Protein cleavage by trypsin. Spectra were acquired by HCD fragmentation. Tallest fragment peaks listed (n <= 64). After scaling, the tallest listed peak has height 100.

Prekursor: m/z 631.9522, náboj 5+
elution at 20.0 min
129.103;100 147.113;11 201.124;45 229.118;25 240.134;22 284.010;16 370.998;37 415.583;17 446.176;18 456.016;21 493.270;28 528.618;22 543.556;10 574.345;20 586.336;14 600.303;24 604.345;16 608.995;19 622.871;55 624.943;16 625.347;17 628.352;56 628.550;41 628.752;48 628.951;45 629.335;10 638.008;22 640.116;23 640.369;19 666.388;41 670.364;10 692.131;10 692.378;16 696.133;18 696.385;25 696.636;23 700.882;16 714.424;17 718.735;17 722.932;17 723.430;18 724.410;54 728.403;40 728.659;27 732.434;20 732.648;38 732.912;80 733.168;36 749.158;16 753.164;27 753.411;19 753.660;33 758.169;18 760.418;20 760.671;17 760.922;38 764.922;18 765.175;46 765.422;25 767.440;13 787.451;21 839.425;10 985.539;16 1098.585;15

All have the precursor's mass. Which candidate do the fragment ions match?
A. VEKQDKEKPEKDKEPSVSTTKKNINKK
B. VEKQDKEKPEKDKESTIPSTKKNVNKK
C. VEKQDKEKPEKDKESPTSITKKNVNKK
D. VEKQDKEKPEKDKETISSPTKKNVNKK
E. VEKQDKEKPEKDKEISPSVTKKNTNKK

VEKQDKEKPEKDKEISPSVTKKNTNKK, candidate E.

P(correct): 99%
Interpreted peaks:
y1-H2O 129.10
y1 147.11
a2 201.12
b2 229.12
y11+++ 415.58
b8++ 493.27
y10++ 574.35
y5-H2O 586.34
b5 600.30
y5 604.35
b15+++ 609.00
y11++ 622.87
precursor-H2O^5 628.35
precursor-NH3^5 628.55
precursor-NH3^5 iso1 628.75
precursor-NH3^5 iso2 628.95
b16+++ 638.01
y12++ 666.39
b11++ 670.36
y6-H2O 714.42
y13++ 722.93
y13++ iso1 723.43
y19+++ 724.41
b6 728.40
y6 732.43
y14++ 787.45
b7-H2O 839.43
b8 985.54